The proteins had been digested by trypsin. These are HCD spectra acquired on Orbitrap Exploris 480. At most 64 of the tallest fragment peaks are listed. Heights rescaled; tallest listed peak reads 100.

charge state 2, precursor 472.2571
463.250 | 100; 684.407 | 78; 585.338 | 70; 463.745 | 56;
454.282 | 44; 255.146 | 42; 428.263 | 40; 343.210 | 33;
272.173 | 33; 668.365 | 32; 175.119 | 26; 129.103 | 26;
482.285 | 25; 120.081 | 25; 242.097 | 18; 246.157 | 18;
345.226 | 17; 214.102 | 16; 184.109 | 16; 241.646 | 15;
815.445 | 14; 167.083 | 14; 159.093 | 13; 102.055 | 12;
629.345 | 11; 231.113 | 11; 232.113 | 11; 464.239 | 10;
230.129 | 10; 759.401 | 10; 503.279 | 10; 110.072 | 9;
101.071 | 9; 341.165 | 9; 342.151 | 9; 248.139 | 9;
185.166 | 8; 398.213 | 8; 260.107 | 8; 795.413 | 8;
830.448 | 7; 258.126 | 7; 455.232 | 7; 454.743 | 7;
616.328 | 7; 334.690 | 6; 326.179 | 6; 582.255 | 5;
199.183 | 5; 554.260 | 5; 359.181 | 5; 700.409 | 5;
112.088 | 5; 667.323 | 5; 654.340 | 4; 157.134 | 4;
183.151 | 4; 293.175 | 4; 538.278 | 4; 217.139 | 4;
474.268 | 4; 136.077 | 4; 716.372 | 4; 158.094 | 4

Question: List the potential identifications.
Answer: QMVIEAPR (99%)

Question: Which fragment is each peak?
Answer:
a1+: 101.071
imm E: 102.055
imm R-NH3: 112.088
y1-NH3+: 158.094
y1+: 175.119
a2+: 232.113
b2-H2O+: 242.097
y2-NH3+: 255.146
b2+: 260.107
y2+: 272.173
y5++: 293.175
y3-NH3+: 326.179
b3-H2O+: 341.165
b3-NH3+: 342.151
y3+: 343.210
b3+: 359.181
b4-NH3+: 455.232
p-H2O++: 463.250
p-NH3++: 463.745
y5+: 585.338
y6+: 684.407
y7+: 815.445

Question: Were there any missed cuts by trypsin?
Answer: Zero.

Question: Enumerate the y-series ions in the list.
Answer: y1, y2, y3, y5, y6 and y7.